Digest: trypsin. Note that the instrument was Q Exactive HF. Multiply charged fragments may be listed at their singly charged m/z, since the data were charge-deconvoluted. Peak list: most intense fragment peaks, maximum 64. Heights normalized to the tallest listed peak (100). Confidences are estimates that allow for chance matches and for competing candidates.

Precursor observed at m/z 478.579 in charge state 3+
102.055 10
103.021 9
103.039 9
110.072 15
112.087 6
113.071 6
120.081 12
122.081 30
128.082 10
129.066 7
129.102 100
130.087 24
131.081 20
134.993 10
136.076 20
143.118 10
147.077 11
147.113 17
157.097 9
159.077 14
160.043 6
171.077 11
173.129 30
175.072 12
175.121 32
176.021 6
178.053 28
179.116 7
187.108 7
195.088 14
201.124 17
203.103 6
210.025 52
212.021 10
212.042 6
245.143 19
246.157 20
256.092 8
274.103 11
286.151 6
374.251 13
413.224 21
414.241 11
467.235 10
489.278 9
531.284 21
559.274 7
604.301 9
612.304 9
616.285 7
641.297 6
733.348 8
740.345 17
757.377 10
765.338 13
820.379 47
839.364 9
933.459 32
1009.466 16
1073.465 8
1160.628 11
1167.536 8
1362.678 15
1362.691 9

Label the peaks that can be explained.
820.38: y7; 933.46: y8; 175.12: y1; 531.28: y9^2+; 131.08: a2; 246.16: y2; 245.14: y4^2+; 159.08: b2; 374.25: y3; 1160.63: y10; 274.10: b3; 467.24: y8^2+; 102.06: imm E; 489.28: y4; 1362.69: y12; 604.30: y5; 733.35: y6; 256.09: b3-H2O; 179.12: y3-NH3^2+; 112.09: imm R-NH3

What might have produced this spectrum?
ASDVKISEDDKAR
Probability correct: 0.99
Other possibilities: n/a

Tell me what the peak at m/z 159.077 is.
The ion b2 accounts for m/z 159.077: the first 2 residues (AS), charge 1+.